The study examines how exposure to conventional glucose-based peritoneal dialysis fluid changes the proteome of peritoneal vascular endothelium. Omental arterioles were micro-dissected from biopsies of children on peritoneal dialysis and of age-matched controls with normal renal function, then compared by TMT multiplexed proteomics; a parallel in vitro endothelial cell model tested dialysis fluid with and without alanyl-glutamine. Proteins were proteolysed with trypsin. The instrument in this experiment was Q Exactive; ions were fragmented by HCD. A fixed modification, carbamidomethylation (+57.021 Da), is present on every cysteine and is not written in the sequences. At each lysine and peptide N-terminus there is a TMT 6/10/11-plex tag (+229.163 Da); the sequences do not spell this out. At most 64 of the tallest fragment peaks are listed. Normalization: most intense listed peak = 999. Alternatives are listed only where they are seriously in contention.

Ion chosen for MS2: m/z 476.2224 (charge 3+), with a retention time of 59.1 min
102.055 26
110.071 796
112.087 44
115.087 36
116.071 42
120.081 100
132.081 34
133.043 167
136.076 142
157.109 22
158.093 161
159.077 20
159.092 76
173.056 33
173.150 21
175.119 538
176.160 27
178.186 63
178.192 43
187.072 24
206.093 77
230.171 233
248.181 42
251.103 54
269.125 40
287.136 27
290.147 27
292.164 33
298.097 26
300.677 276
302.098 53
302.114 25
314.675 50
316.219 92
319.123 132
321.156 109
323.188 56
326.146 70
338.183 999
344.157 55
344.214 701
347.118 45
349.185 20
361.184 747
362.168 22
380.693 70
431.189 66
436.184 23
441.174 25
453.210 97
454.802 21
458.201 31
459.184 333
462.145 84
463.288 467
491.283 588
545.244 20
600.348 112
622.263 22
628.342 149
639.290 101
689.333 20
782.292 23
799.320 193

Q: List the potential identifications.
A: NFHCWDYR, probability 0.99

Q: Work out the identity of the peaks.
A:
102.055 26 ?
110.071 796 immonium H
112.087 44 immonium R-NH3
115.087 36 ?
116.071 42 ?
120.081 100 immonium F
132.081 34 ?
133.043 167 immonium C(cam)
136.076 142 immonium Y
157.109 22 y1-H2O+
158.093 161 y1-NH3+
159.077 20 ?
159.092 76 immonium W
173.056 33 ?
173.150 21 ?
175.119 538 y1+
176.160 27 ?
178.186 63 ?
178.192 43 ?
187.072 24 ?
206.093 77 ?
230.171 233 intact tag
248.181 42 ?
251.103 54 ?
269.125 40 ?
287.136 27 ?
290.147 27 ?
292.164 33 ?
298.097 26 int HC
300.677 276 ?
302.098 53 ?
302.114 25 int WD
314.675 50 b3++
316.219 92 a1+
319.123 132 int CW-CO
321.156 109 y2-NH3+
323.188 56 ?
326.146 70 ?
338.183 999 y2+
344.157 55 ?
344.214 701 b1+
347.118 45 int CW
349.185 20 ?
361.184 747 ?
362.168 22 ?
380.693 70 ?
431.189 66 ?
436.184 23 y3-NH3+
441.174 25 ?
453.210 97 y3+
454.802 21 ?
458.201 31 ?
459.184 333 ?
462.145 84 int CWD
463.288 467 a2+
491.283 588 b2+
545.244 20 b6++
600.348 112 a3+
622.263 22 y4-NH3+
628.342 149 b3+
639.290 101 y4+
689.333 20 ?
782.292 23 y5-NH3+
799.320 193 y5+